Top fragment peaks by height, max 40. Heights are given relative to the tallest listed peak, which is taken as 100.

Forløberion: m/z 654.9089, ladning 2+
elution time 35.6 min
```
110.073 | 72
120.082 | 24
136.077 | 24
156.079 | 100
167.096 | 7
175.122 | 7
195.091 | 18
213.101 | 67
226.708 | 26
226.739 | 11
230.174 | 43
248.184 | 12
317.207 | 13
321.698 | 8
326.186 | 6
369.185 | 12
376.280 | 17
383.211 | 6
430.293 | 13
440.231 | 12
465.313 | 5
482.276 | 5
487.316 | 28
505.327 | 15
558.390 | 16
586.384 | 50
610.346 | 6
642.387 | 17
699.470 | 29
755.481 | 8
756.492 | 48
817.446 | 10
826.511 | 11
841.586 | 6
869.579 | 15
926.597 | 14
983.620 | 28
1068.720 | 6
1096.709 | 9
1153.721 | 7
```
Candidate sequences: {"[TMT6plex]-SLGVIGLGGLGH": "99%"}
Modified residues: a TMT 6/10/11-plex tag on the N-terminus
Monoisotopic mass: 1307.7764 Da
Precursor mass error: +20.5 ppm
Explained intensity: 73%
Cleavages seen: 11 of 11
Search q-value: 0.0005
Precursor neutral mass: 1307.803 Da
Stretches of unproven order: none
Ions assigned: 156.079 [y1]; 110.073 [immonium H]; 213.101 [y2]; 586.384 [b4]; 756.492 [b6]; 230.174 [whole tag]; 699.470 [b5]; 983.620 [b9]; 487.316 [b3]; 195.091 [y2-18]; 558.390 [a4]; 869.579 [b7]; 926.597 [b8]; 430.293 [b2]; 317.207 [b1]; 440.231 [y5]; 1096.709 [b10]; 1153.721 [b11]; 1068.720 [a10]; 383.211 [y4]; 326.186 [y3]; 841.586 [a7]

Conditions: The specimen is from Arabidopsis thaliana. Sample details: material: whole seedlings. The protein sample was treated with trypsin for digestion. Mass spectrometer Q Exactive, fragmentation HCD.